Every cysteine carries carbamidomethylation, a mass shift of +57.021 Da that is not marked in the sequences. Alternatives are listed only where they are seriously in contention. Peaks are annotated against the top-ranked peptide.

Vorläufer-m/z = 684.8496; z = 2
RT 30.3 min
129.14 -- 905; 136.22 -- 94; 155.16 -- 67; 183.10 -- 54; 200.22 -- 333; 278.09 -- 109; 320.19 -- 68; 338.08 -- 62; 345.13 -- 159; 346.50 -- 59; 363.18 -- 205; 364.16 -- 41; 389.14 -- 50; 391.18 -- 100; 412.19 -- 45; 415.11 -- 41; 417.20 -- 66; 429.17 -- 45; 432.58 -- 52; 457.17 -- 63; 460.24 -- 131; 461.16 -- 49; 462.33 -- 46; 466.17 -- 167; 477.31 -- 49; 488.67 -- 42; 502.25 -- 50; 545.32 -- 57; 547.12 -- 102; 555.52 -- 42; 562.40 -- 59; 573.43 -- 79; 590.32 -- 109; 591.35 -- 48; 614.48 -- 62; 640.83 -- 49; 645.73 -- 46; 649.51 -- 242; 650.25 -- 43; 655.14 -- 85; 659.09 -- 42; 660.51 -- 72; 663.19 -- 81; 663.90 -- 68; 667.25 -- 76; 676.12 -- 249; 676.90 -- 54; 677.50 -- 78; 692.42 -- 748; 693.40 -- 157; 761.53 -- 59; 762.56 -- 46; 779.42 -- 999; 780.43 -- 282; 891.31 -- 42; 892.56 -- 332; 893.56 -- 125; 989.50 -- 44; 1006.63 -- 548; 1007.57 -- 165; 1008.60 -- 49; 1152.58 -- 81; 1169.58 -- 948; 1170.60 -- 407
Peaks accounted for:
338.08 y2 +YR
466.17 y3 +Q
692.42 y5 +PE
779.42 y6 +S
892.56 y7 +L
1006.63 y8 +N
1169.58 y9 +Y
649.51 y10 2+ +K
200.22 b2 +AK
363.18 b3 +Y
477.31 b4 +N
590.32 b5 +L
677.50 b6 +S
320.19 y2-H2O
761.53 y6-H2O
989.50 y8-NH3
1152.58 y9-NH3
183.10 b2-NH3
345.13 b3-H2O
460.24 b4-NH3
573.43 b5-NH3
660.51 b6-NH3
562.40 a5
676.12 p-H2O 2+
136.22 immonium Y
364.16 b3 M+1
461.16 b4-NH3 M+1
591.35 b5 M+1
693.40 y5 M+1
780.43 y6 M+1
893.56 y7 M+1
1007.57 y8 M+1
1170.60 y9 M+1
Proposed sequence: AKYNLSPEQYR (very strong)
Calculated mass: 1367.6834 Da
Precursor mass error: +0.9 ppm
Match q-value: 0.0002
Order taken from the database: P7-E8, Y10-R11

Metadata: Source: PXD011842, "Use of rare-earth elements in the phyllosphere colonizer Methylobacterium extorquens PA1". Sample origin: Methylorubrum extorquens PA1. The sample: strain: PA1; material: bacterial cells. Protein digestion was performed with trypsin. MS2 spectra: HCD, acquired on Orbitrap Fusion. MS2 resolution: low (0.5 m/z tolerance).